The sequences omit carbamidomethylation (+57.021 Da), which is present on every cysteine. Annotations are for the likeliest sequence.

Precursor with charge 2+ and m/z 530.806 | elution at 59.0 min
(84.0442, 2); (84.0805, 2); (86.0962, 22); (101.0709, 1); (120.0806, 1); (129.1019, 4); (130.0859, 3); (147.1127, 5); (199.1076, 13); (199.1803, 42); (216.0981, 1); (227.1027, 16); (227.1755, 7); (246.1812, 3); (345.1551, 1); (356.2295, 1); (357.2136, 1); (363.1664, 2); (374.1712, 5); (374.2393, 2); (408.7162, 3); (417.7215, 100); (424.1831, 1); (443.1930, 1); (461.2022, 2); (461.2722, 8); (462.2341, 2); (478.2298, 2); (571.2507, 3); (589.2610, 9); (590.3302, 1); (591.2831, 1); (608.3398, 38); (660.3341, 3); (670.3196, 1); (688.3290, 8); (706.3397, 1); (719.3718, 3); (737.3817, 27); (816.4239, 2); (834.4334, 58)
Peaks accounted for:
ion	m/z
y1	147.11
y2	246.18
y3	374.24
y4	461.27
y5	608.34
y6	737.38
y7	834.43
y7^2+	417.72
b2	227.18
y1-H2O	129.10
y1-NH3	130.09
y3-H2O	356.23
y3-NH3	357.21
y5-H2O	590.33
y6-H2O	719.37
y7-H2O	816.42
y7-H2O^2+	408.72
a2	199.18
internal-PE-CO	199.11
internal-SQ	216.10
internal-PE	227.10
internal-FSQ-H2O	345.16
internal-FSQ	363.17
internal-PEF	374.17
internal-PEFS	461.20
internal-FSQV	462.23
internal-PEFSQ	589.26
internal-PEFSQV	688.33
imm(E-H2O)	84.04
imm(K-NH3)	84.08
imm(L/I)	86.10
imm(Q)	101.07
imm(F)	120.08
Suggested sequence: LIPEFSQVK
Confidence: 99%
Modifications: none | Elemental formula: C50H81N11O14 | Monoisotopic mass: 1059.5964 Da | Matched intensity: 96% | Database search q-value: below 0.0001 | Protein match: Protein TIC 22-like, chloroplastic (KIW84_071927, A0A9D4VM10) | Protein positions: 155-163 | Protein's organism: Pisum sativum

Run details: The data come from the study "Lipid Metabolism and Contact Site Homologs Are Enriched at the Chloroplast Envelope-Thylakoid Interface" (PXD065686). The sample comes from Lathyrus oleraceus. The peptides result from digestion with trypsin. The instrument was Orbitrap Eclipse.